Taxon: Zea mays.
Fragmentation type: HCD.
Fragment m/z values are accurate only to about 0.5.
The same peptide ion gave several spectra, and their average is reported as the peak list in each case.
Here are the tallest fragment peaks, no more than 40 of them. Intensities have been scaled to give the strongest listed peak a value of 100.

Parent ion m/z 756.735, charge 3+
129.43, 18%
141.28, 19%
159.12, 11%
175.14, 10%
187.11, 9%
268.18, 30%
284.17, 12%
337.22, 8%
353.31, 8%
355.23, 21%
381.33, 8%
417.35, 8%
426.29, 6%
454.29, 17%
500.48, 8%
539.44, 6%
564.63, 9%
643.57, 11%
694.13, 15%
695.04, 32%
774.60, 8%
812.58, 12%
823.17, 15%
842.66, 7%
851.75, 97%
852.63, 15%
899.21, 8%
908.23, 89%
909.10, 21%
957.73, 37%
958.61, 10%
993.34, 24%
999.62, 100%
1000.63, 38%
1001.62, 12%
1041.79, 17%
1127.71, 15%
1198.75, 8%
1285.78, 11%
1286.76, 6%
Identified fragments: 175.14 -> y(1) +R; 417.35 -> y(3) +IE; 774.60 -> y(6) +MLI; 999.62 -> y(8) +PQ; 500.48 -> y(8)(2+); 1127.71 -> y(9) +K; 564.63 -> y(9)(2+); 1198.75 -> y(10) +A; 1285.78 -> y(11) +S; 694.13 -> y(12)(2+) +T; 823.17 -> y(14)(2+) +EE; 851.75 -> y(15)(2+) +G; 908.23 -> y(16)(2+) +L; 957.73 -> y(17)(2+) +V; 993.34 -> y(18)(2+) +A; 1041.79 -> y(19)(2+) +P; 695.04 -> y(19)(3+); 187.11 -> b(2) +DA; 284.17 -> b(3) +P; 355.23 -> b(4) +A; 454.29 -> b(5) +V; 842.66 -> y(15)-H2O(2+); 899.21 -> y(16)-H2O(2+); 337.22 -> b(4)-H2O; 159.12 -> a(2); 426.29 -> a(5); 539.44 -> a(6); 643.57 -> y(11)(2+) or y(5); 1000.63 -> y(8)+i; 1286.76 -> y(11)+i
Putative peptide: DAPAVLGEETSAKPQMLIIER [99%]
PTMs: none | Bond coverage: 14 of 20 | Order not fixed by the main ion series: D1-A2, P14-Q15, M16-I18, I19-E20